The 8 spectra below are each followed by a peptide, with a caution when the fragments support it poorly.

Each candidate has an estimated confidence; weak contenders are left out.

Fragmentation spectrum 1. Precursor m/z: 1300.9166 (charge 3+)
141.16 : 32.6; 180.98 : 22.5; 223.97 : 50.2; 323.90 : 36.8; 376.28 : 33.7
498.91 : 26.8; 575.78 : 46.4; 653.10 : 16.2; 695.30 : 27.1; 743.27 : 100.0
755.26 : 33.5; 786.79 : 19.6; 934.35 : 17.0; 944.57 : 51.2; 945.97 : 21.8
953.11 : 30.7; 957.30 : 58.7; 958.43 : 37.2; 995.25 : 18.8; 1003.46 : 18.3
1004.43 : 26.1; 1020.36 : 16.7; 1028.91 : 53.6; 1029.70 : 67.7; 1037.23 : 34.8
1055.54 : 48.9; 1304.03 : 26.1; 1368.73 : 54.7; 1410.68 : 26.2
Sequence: not identified

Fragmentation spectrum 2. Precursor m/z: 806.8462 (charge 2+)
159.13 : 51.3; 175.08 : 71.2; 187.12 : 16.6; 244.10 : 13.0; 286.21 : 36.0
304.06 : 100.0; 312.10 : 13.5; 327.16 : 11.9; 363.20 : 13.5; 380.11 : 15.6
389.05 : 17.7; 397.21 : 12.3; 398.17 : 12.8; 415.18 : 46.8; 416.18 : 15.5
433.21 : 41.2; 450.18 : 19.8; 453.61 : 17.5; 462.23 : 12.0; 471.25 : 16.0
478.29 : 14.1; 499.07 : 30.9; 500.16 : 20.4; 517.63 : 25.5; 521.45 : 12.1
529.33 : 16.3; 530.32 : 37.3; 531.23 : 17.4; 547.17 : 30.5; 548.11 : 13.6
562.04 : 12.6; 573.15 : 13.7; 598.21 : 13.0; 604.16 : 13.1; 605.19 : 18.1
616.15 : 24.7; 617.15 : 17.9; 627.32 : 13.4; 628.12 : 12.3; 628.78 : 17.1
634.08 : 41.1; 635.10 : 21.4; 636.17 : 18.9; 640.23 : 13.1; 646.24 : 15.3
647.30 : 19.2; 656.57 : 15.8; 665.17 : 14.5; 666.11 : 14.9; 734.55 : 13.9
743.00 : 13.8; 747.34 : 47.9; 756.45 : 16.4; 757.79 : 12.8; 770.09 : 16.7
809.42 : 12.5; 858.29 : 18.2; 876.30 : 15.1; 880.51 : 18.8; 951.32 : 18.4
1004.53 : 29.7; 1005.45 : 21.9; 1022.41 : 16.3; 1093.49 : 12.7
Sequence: AVT[+79.9663]EQGAELSNEER
Assignment confidence: 99%
Chemical formula: C61H102N19O30P
Mass error: +0.1 ppm
Cleavages seen: 9 of 13
From protein: 14-3-3 protein theta (Ywhaq, P68255)
Matched peaks: 175.08 -> y1 | 304.06 -> y2 | 415.18 -> y3-H2O | 433.21 -> y3 | 547.17 -> y4 | 548.11 -> y4 M+1 | 634.08 -> y5 | 635.10 -> y5 M+1 | 666.11 -> b6 | 747.34 -> y6 | 757.79 -> precursor-H3PO4^2 | 876.30 -> y7 | 1004.53 -> y9 | 1005.45 -> y9 M+1

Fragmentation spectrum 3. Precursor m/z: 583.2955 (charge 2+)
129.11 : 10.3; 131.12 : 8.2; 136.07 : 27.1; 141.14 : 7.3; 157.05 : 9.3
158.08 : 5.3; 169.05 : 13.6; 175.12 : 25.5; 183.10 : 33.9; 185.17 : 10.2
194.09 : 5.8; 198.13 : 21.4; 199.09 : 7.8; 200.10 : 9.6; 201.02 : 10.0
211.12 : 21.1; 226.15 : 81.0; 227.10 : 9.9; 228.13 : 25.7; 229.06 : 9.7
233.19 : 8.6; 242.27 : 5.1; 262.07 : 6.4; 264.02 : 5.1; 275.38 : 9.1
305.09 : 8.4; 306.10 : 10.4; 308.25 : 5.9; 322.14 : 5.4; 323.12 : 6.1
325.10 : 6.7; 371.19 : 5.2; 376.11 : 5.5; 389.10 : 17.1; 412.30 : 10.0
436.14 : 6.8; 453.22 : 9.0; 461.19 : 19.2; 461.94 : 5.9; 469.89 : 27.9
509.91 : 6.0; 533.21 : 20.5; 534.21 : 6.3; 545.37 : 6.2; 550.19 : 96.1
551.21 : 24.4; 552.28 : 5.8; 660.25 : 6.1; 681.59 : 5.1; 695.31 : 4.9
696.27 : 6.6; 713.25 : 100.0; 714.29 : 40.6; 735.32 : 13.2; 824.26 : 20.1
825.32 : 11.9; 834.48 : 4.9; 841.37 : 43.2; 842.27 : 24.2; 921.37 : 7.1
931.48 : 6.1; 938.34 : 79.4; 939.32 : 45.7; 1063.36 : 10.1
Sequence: QVPT[+79.9663]RKNSR
Assignment confidence: 90%
Not ruled out: QVPTRKNS[+79.9663]R 5%
The site of the modification is ambiguous.
Chemical formula: C44H81N18O17P
Mass error: -0.0 ppm
Cleavages seen: 6 of 8
Matched peaks for the leading candidate: 157.05 -> y1-H2O | 175.12 -> y1 | 200.10 -> a2 | 211.12 -> b2-NH3 | 228.13 -> b2 | 262.07 -> y2 | 308.25 -> b3-NH3 | 325.10 -> b3 | 376.11 -> y3 | 412.30 -> y6-H2O^2 | 469.89 -> y7^2 | 660.25 -> y5 | 841.37 -> y6 | 842.27 -> y6 M+1 | 921.37 -> y7-NH3 | 938.34 -> y7 | 939.32 -> y7 M+1

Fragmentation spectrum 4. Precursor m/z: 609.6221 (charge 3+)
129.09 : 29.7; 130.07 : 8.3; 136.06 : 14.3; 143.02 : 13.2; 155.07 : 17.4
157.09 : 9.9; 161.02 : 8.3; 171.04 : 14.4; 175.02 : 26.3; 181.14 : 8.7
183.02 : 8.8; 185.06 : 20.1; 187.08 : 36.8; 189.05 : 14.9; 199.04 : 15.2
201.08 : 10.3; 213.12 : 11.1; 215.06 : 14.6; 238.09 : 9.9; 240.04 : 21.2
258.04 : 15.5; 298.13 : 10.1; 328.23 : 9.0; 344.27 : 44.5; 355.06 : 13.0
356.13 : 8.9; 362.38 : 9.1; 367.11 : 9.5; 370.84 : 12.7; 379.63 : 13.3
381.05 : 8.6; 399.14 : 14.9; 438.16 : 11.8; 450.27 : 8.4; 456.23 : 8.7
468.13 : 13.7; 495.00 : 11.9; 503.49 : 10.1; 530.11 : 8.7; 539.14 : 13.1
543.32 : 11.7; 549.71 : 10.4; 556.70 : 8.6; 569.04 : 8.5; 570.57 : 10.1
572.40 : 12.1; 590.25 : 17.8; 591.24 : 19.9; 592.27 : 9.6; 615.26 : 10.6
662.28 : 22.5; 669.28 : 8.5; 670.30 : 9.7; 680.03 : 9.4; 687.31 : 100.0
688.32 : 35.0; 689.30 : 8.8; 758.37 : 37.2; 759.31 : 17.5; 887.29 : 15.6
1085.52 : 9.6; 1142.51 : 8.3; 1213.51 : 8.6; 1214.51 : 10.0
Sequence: STS[+79.9663]IDTGPTEAPSSLKR
Assignment confidence: 60%
Not ruled out: ST[+79.9663]SIDTGPTEAPSSLKR 15%; S[+79.9663]TSIDTGPTEAPSSLKR 10%; STSIDT[+79.9663]GPTEAPSSLKR 10%
The site of the modification is ambiguous.
From protein: Intersectin-1 (Itsn1, Q9WVE9)
Matched peaks for the leading candidate: 161.02 -> a2 | 171.04 -> b2-H2O | 175.02 -> y1 | 189.05 -> b2 | 258.04 -> b3-H3PO4 | 344.27 -> y6^2 | 379.63 -> y7^2 | 399.14 -> y3-NH3 | 495.00 -> y9^2 | 543.32 -> y10^2 | 570.57 -> b11^2 or b12-H3PO4^2 | 590.25 -> y5 | 669.28 -> y6-H2O | 670.30 -> y6-NH3 | 680.03 -> y13^2 | 687.31 -> y6 | 688.32 -> y6 M+1 | 758.37 -> y7 | 759.31 -> y7 M+1 | 1085.52 -> y10 | 1142.51 -> y11

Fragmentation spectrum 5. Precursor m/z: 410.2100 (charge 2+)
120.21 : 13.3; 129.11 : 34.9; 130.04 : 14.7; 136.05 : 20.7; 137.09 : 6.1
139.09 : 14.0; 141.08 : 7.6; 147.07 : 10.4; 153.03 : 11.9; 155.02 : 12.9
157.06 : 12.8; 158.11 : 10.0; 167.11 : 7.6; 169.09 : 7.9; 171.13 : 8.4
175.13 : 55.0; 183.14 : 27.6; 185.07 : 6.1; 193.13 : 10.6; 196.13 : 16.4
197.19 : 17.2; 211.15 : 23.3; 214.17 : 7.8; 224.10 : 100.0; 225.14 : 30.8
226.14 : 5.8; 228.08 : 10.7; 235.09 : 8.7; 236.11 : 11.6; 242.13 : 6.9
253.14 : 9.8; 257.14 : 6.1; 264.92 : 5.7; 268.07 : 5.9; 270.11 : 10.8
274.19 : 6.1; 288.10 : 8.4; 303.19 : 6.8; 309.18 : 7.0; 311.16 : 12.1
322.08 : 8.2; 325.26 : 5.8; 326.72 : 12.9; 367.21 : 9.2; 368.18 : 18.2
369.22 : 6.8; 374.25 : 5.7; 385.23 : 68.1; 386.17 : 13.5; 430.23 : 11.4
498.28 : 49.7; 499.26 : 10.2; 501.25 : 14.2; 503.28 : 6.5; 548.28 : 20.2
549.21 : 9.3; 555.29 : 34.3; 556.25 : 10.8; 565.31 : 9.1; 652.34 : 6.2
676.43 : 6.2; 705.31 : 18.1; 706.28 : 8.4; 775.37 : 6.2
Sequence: S[+79.9663]GPLPLR
Assignment confidence: 99%
Chemical formula: C33H59N10O12P
Mass error: +0.4 ppm
Cleavages seen: 5 of 6
Matched peaks: 157.06 -> y1-H2O | 175.13 -> y1 | 197.19 -> a2 | 224.10 -> b3-H3PO4 | 270.11 -> y2-H2O | 288.10 -> y2 | 322.08 -> b3 | 326.72 -> y6^2 | 367.21 -> y3-H2O | 368.18 -> y3-NH3 | 385.23 -> y3 | 386.17 -> y3 M+1 | 498.28 -> y4 | 499.26 -> y4 M+1 | 652.34 -> y6

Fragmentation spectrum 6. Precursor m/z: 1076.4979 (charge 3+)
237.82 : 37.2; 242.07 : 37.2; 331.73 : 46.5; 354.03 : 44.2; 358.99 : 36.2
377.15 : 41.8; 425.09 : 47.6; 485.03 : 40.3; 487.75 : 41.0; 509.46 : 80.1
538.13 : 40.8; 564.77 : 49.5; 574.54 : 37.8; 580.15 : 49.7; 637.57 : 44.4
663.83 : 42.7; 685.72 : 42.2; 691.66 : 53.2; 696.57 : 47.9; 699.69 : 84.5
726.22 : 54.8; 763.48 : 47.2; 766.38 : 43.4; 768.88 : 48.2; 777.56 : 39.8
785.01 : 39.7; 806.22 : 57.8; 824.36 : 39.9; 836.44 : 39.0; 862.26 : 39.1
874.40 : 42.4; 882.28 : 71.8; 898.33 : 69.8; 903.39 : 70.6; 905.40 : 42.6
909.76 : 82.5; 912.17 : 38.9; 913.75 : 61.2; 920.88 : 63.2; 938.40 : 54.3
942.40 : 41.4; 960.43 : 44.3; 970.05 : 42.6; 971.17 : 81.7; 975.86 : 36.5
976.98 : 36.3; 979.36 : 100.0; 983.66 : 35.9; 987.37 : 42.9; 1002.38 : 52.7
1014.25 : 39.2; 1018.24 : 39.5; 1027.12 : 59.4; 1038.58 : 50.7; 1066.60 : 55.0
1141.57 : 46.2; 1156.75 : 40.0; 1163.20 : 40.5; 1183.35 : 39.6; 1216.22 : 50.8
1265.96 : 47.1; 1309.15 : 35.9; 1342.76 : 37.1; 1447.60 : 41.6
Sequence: not identified

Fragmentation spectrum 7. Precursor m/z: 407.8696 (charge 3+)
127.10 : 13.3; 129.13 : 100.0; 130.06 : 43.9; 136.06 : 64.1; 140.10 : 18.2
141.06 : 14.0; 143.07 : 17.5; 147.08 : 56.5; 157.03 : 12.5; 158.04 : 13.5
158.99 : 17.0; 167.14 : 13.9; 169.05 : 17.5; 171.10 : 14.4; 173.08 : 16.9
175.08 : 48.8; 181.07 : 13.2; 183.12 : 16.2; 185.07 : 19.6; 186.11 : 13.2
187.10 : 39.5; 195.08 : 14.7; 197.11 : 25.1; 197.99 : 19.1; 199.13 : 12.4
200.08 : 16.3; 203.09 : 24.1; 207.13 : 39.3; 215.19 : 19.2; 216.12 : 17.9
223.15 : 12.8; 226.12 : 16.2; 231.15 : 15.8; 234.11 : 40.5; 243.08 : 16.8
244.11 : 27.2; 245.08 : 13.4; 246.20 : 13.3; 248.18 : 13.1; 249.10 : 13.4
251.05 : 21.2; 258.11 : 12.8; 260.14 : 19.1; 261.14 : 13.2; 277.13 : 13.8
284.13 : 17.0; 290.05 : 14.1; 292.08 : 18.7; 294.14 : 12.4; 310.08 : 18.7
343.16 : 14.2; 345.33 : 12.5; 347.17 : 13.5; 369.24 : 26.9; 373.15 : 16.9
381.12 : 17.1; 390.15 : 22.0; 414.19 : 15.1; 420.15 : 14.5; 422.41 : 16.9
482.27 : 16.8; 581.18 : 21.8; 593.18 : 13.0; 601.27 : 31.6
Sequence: none found

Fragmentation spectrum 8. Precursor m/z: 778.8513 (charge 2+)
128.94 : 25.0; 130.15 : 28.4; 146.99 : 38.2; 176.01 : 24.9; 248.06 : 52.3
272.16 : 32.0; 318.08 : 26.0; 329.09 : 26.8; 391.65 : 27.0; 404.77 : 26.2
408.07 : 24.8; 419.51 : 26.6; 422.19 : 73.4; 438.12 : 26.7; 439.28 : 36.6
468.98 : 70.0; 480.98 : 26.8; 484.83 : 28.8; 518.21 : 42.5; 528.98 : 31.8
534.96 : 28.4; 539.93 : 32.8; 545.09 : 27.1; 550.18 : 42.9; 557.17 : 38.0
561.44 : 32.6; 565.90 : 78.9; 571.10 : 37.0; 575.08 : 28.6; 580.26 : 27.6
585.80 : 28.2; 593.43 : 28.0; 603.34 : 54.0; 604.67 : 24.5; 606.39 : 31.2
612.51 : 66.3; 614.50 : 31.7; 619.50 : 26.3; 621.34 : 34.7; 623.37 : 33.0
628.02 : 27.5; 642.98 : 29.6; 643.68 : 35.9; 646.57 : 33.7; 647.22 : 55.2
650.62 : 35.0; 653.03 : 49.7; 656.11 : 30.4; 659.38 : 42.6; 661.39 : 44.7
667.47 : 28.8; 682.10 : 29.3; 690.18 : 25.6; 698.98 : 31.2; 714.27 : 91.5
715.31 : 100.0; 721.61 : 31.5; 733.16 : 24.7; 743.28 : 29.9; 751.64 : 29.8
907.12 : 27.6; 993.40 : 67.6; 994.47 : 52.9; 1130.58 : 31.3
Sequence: ISQHGGSS[+79.9663]TSLSSTK
Assignment confidence: 35%
Not ruled out: ISQHGGSSTS[+79.9663]LSSTK 30%; ISQHGGSST[+79.9663]SLSSTK 20%; ISQHGGS[+79.9663]STSLSSTK 10%
The site of the modification is ambiguous.
From protein: Serine/threonine-protein kinase DCLK1 (Dclk1, O08875)
Matched peaks for the leading candidate: 128.94 -> y1-H2O | 130.15 -> y1-NH3 | 146.99 -> y1 | 248.06 -> y2 | 318.08 -> y3-NH3 | 329.09 -> b3 | 422.19 -> y4 | 438.12 -> a4 | 565.90 -> y12-H3PO4^2 | 580.26 -> b6 | 606.39 -> b13-H3PO4^2 | 667.47 -> b7 | 993.40 -> y11-H3PO4 | 994.47 -> y11-H3PO4 M+1 | 1130.58 -> y12-H3PO4

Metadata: Species sampled: Rattus norvegicus. The data come from Orbitrap Fusion Lumos. MS2 resolution: low (0.5 m/z tolerance).